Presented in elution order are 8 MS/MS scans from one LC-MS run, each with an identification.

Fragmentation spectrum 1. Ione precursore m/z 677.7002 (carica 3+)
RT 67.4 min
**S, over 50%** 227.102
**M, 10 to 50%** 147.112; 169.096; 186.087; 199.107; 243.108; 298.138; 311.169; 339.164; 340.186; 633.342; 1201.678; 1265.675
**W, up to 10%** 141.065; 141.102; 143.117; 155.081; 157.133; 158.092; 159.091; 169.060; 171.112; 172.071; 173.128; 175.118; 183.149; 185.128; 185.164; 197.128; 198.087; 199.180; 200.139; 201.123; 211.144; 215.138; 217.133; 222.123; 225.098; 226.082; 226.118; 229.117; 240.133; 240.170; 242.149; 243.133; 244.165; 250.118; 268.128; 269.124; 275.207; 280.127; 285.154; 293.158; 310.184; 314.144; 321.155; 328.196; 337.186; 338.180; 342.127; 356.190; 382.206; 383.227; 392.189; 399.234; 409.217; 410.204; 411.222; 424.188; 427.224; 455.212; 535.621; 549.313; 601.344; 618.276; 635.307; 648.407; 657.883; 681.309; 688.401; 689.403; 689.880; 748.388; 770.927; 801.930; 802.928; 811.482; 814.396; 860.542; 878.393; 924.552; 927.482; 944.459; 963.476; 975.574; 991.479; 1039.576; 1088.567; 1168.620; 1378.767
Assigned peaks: {"147.112": "y1", "275.207": "y2", "648.407": "y5", "811.482": "y6", "924.552": "y7", "1039.576": "y8", "1168.620": "y9", "1265.675": "y10", "633.342": "y10^2", "1378.767": "y11", "689.880": "y11^2", "802.928": "y13^2", "186.087": "b2", "243.108": "b3", "356.190": "b4", "427.224": "b5", "1201.678": "y10-CH4SO", "601.344": "y10-CH4SO^2", "657.883": "y11-CH4SO^2", "770.927": "y13-CH4SO^2", "169.060": "b2-NH3", "225.098": "b3-H2O", "226.082": "b3-NH3", "338.180": "b4-H2O", "339.164": "b4-NH3", "409.217": "b5-H2O", "410.204": "b5-NH3", "635.307": "b7-H2O", "748.388": "b8-H2O", "158.092": "a2", "328.196": "a4", "399.234": "a5", "242.149": "internal-GLA", "280.127": "internal-APE-H2O", "285.154": "internal-NGL", "298.138": "internal-APE", "340.186": "internal-PEI", "342.127": "internal-PED", "411.222": "internal-LAPE", "424.188": "internal-LYM[Oxidation]", "455.212": "internal-IPED", "618.276": "internal-PEDLY", "681.309": "internal-PEIPED"}
Ranking:
- ANGLAPEIPEDLYM[Oxidation]LIKK, 0.99
Intensity explained: 49%
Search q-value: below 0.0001
Protein match: Small ribosomal subunit protein uS15 N-terminal domain-containing protein (PTTT1_LOCUS1307, A0A8J9SX59)
Species: Phaeodactylum tricornutum
Residues whose order the peaks leave open: A1-N2, P6-E7, M14-I16

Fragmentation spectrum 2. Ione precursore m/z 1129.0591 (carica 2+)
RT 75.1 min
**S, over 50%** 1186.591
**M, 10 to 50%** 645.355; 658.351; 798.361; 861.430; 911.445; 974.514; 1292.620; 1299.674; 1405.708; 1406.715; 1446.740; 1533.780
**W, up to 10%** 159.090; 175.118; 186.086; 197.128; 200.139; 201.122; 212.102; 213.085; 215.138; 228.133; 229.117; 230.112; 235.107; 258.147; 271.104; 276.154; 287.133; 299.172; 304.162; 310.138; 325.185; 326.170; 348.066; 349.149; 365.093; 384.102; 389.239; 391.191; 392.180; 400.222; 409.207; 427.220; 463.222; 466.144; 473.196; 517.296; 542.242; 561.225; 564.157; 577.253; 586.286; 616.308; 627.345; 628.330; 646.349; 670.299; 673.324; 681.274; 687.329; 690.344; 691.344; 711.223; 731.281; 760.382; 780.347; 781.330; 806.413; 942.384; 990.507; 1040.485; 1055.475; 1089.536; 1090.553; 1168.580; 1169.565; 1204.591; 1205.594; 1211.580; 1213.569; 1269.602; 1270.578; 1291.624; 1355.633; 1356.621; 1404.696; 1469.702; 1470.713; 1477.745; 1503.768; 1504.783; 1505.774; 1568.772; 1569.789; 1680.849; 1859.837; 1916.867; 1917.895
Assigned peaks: {"175.118": "y1", "304.162": "y2", "391.191": "y3", "658.351": "y6", "1211.580": "y11", "1355.633": "y13", "1680.849": "y16", "229.117": "b2", "392.180": "b3", "463.222": "b4", "577.253": "b5", "690.344": "b6", "287.133": "y2-NH3", "1090.553": "y10-CH4SO", "1204.591": "y12-CH4SO", "1291.624": "y13-CH4SO", "1503.768": "y15-CH4SO", "673.324": "b6-NH3", "1186.591": "b12-H2O", "201.122": "a2", "258.147": "internal-LSG", "299.172": "internal-ANI", "349.149": "internal-YAN"}
Ranking:
- DLYANIVLSGGTTM[Oxidation]FPGISER, 0.99
Intensity explained: 31%
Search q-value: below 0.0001
Residues whose order the peaks leave open: D1-L2, V7-L8, S9-G10, G11-F15, P16-I18

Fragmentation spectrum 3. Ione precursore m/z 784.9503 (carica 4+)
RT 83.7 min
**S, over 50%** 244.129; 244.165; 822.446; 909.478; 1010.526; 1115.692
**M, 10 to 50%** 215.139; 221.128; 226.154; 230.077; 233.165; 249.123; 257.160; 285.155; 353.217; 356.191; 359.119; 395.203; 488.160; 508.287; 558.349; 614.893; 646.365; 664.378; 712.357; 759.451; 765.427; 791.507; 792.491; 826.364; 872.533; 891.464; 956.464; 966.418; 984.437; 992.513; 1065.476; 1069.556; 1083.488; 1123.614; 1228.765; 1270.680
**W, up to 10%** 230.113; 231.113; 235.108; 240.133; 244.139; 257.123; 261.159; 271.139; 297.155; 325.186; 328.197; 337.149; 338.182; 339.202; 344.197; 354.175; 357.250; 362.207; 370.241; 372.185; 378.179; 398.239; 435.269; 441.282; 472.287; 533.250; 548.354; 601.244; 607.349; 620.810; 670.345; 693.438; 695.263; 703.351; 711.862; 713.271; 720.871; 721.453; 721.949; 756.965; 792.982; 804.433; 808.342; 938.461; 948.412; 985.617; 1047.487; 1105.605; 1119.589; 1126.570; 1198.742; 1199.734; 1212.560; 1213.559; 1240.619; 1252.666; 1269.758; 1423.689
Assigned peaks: {"244.165": "y2", "357.250": "y3", "791.507": "y7", "1115.692": "y10", "558.349": "y10^2", "1228.765": "y11", "614.893": "y11^2", "721.453": "y14^2", "756.965": "y15^2", "792.491": "y16^2", "230.077": "b2", "359.119": "b3", "488.160": "b4", "601.244": "b5", "956.464": "b8", "1069.556": "b9", "1126.570": "b10", "1240.619": "b11", "620.810": "b11^2", "670.345": "b12^2", "720.871": "b13^2", "226.154": "y2-H2O", "826.364": "b7-NH3", "938.461": "b8-H2O", "1423.689": "b13-NH3", "711.862": "b13-H2O^2", "712.357": "b13-NH3^2", "257.123": "internal-AAGG", "271.139": "internal-GNV", "285.155": "internal-LGN", "325.186": "internal-LPN", "372.185": "internal-GNVT", "398.239": "internal-LLGN", "435.269": "internal-IHAI", "646.365": "internal-PNIHAI"}
Ranking:
- NDEELNKLLGNVTIAAGGVLPNIHAILLPK, 0.99
Intensity explained: 34%
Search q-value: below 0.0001
Protein match: Histone H2A (H2A-m2, B7FZS7)
Species: Phaeodactylum tricornutum
Residues whose order the peaks leave open: N1-D2, N6-L8, G17-V19, P21-I23, H24-L27, P29-K30
Looks chimeric with: FTFDSDLGTVFITSGTGVIGYR (3+, m/z 785.06): b2 249.123, y2 338.182, y3 395.203, y4 508.287, y6 664.378, b6 713.271, y7 765.427, y8 822.446, y9 909.478, y10 1010.526, y11 1123.614, y12 1270.680

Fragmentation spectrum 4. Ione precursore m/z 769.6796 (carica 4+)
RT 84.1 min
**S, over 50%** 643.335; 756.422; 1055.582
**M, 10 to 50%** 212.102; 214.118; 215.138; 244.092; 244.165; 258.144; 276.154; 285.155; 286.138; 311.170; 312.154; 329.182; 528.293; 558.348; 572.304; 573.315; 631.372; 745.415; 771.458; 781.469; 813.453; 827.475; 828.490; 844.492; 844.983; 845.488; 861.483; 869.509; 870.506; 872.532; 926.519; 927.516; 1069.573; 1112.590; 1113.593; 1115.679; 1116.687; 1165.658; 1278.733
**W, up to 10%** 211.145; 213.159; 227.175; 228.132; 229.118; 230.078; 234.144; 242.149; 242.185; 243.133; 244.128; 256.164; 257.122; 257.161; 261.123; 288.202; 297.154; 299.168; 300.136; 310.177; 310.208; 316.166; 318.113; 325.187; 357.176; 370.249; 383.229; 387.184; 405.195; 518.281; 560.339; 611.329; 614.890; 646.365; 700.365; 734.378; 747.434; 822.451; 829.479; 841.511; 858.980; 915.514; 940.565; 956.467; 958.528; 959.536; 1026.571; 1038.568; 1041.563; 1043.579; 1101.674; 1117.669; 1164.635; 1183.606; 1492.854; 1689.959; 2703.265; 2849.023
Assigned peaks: {"276.154": "y2", "405.195": "y3", "518.281": "y4", "631.372": "y5", "827.475": "y7", "844.492": "y15^2", "572.304": "b6", "643.335": "b7", "756.422": "b8", "869.509": "b9", "940.565": "b10", "1112.590": "b12", "258.144": "y2-H2O", "387.184": "y3-H2O", "297.154": "b3-H2O", "1164.635": "b23-H2O^2", "841.511": "a9", "228.132": "internal-GVA", "242.149": "internal-LAG", "244.092": "internal-AGD", "286.138": "internal-GDI", "312.154": "internal-PVD", "329.182": "internal-TGVA", "357.176": "internal-LAGD", "870.506": "b9 isotope", "1113.593": "b12 isotope"}
Ranking:
- KGETGVAILAGDIYPVDVISHLPVLLEEK, 0.90
Intensity explained: 34%
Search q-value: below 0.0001
Protein match: H/ACA ribonucleoprotein complex subunit 2 (PTTT1_LOCUS7665, A0A8J9X1T8)
Species: Phaeodactylum tricornutum
Residues whose order the peaks leave open: K1-V6, G11-D12, I13-Y14, P15-L22, P23-V24, E28-K29

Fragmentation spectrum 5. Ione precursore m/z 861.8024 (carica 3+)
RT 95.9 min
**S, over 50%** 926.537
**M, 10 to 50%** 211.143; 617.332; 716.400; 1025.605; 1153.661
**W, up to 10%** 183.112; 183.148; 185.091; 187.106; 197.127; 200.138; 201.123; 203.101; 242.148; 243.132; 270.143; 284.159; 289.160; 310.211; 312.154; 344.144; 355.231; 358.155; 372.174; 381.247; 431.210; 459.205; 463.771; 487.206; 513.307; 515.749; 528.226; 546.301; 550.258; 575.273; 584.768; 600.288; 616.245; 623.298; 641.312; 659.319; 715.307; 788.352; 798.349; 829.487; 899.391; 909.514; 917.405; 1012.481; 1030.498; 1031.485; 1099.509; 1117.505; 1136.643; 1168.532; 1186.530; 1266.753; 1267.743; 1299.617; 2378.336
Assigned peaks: {"289.160": "y2", "546.301": "y5", "617.332": "y6", "716.400": "y7", "829.487": "y8", "926.537": "y9", "463.771": "y9^2", "1025.605": "y10", "513.307": "y10^2", "1153.661": "y11", "1266.753": "y12", "203.101": "b2", "431.210": "b4", "659.319": "b6", "788.352": "b7", "917.405": "b8", "1030.498": "b9", "1117.505": "b10", "909.514": "y9-NH3", "1136.643": "y11-NH3", "185.091": "b2-H2O", "284.159": "b3-H2O", "528.226": "b5-H2O", "641.312": "b6-H2O", "899.391": "b8-H2O", "1012.481": "b9-H2O", "1099.509": "b10-H2O", "1186.530": "b11-H2O", "1299.617": "b12-H2O", "183.112": "internal-TV-H2O", "183.148": "internal-PL-CO", "197.127": "internal-VP", "201.123": "internal-TV", "211.143": "internal-PL", "242.148": "internal-LQ", "243.132": "internal-IE", "310.211": "internal-VPL", "344.144": "internal-VED", "355.231": "internal-LLQ", "372.174": "internal-IEE", "381.247": "internal-PLVA", "459.205": "internal-EELS"}
Ranking:
- TTVEDIEELSSLLQVPLVAGTVNR, 0.99
Intensity explained: 87%
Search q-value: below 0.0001
Protein match: Eukaryotic translation initiation factor 6 (EIF6, B7FP24)
Species: Phaeodactylum tricornutum
Residues whose order the peaks leave open: V3-E4, D5-I6, S11-L12, G20-V22, N23-R24

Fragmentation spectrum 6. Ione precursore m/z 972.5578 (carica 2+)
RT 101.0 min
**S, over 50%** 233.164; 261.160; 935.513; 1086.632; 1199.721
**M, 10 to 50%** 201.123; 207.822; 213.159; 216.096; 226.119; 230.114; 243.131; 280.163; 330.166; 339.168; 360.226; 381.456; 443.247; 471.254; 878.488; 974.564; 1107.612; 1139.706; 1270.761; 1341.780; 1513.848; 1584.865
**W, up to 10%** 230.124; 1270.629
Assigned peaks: {"1086.632": "y10", "1199.721": "y11", "1270.761": "y12", "1341.780": "y13", "1513.848": "y15", "1584.865": "y16", "261.160": "b2", "360.226": "b3", "233.164": "a2", "213.159": "internal-LV", "243.131": "internal-EL", "330.166": "internal-LDT"}
Ranking:
- FLVADGAAILAELDTALLK, 0.90
Intensity explained: 59%
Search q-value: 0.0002
Protein match: TauD/TfdA-like domain-containing protein (PTTT1_LOCUS51460, A0A8J9X8D5)
Species: Phaeodactylum tricornutum
Residues whose order the peaks leave open: F1-L2, D5-G6, L10-K19

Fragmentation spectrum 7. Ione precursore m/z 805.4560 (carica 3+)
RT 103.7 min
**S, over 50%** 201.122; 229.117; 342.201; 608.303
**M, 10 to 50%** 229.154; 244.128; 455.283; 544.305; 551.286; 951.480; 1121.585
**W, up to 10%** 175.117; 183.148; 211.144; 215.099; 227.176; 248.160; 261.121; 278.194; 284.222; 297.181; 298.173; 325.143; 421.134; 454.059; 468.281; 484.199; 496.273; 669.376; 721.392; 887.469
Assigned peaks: {"248.160": "y2", "551.286": "y5", "608.303": "y6", "721.392": "y7", "951.480": "y9", "1121.585": "y11", "229.117": "b2", "342.201": "b3", "455.283": "b4", "544.305": "y6-CH4SO", "201.122": "a2", "183.148": "internal-PL-CO", "211.144": "internal-PL", "227.176": "internal-IL", "298.173": "internal-VTP", "468.281": "internal-PLSLG"}
Ranking:
- DILLLDVTPLSLGIETLGGVM[Oxidation]TK, 0.90
Intensity explained: 78%
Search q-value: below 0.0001
Protein match: Molecular chaperone DnaK (PTTT1_LOCUS3338, A0A8J9T522)
Species: Phaeodactylum tricornutum
Residues whose order the peaks leave open: D1-I2, L5-L12, G13-I14, E15-T16, G19-M21, T22-K23

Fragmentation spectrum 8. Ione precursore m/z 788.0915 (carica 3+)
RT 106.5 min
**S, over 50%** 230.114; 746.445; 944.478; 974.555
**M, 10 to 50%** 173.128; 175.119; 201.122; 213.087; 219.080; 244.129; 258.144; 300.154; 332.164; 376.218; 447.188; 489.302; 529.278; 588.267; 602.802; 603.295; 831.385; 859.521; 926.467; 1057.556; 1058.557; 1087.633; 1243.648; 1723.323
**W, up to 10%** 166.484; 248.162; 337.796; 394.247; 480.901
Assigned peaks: {"248.162": "y2", "376.218": "y4", "489.302": "y5", "746.445": "y8", "859.521": "y9", "974.555": "y10", "1087.633": "y11", "831.385": "b8", "944.478": "b9", "1057.556": "b10", "926.467": "b9-H2O", "173.128": "internal-SL-CO", "201.122": "internal-SL", "213.087": "internal-PD", "219.080": "internal-M[Oxidation]A", "230.114": "internal-AGT", "258.144": "internal-GSL", "300.154": "internal-ALD", "332.164": "internal-IM[Oxidation]A", "447.188": "internal-M[Oxidation]ALD", "588.267": "internal-PDFLD"}
Ranking:
- VPDFLDGSLIM[Oxidation]ALDLGSILAGTK, 0.90
Intensity explained: 80%
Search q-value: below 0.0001
Protein match: ATP-dependent clp protease ATP-binding subunit (clpC, A0A6B9XNB8)
Species: Phaeodactylum tricornutum
Residues whose order the peaks leave open: V1-S8, M11-A12, G16-I18, A20-G21, T22-K23

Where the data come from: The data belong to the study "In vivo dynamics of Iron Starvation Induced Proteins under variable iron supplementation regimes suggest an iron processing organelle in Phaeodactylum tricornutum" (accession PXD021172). Species of origin: Phaeodactylum tricornutum. Sample conditions: material: cells. Proteolytic enzyme: trypsin. Instrument used: Q Exactive Plus.